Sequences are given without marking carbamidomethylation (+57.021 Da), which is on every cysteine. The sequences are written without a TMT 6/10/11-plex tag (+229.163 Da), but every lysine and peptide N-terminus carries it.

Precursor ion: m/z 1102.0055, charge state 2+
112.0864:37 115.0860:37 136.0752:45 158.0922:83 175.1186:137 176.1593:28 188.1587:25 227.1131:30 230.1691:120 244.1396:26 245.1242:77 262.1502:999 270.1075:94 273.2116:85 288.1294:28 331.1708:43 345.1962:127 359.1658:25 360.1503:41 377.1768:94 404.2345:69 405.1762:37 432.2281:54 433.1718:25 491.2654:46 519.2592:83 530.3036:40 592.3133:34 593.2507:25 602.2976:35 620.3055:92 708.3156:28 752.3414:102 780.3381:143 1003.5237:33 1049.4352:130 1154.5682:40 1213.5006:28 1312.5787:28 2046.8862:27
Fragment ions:
  175.1186 y1
  262.1502 y2
  377.1768 y3
  593.2507 y5
  1154.5682 y10
  345.1962 b1
  432.2281 b2
  519.2592 b3
  620.3055 b4
  780.3381 b5
  1049.4352 b8
  158.0922 y1-NH3
  244.1396 y2-H2O
  245.1242 y2-NH3
  359.1658 y3-H2O
  360.1503 y3-NH3
  602.2976 b4-H2O
  404.2345 a2
  491.2654 a3
  592.3133 a4
  752.3414 a5
  270.1075 PGD internal
  433.1718 PGDY internal
  112.0864 R-NH3 immonium
  136.0752 Y immonium
  230.1691 tag ion
Match: DSSTCPGDYVLSVSEN(+0.98)SR (confidence 99%)
Theoretical neutral mass: 2201.9949 Da
Precursor mass error: +0.7 ppm
Bonds covered: 10 of 17
Species: Homo sapiens
Residues the ladder does not order: P6-D8, Y9-V13, S14-E15

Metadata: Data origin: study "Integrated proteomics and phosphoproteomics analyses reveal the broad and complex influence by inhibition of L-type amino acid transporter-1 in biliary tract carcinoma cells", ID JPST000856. Source species: Homo sapiens. Recorded for this sample: strain: KKU-213; material: biliary tract cancer cells; extract: whole proteome. Enzyme: trypsin. Which instrument? Q Exactive.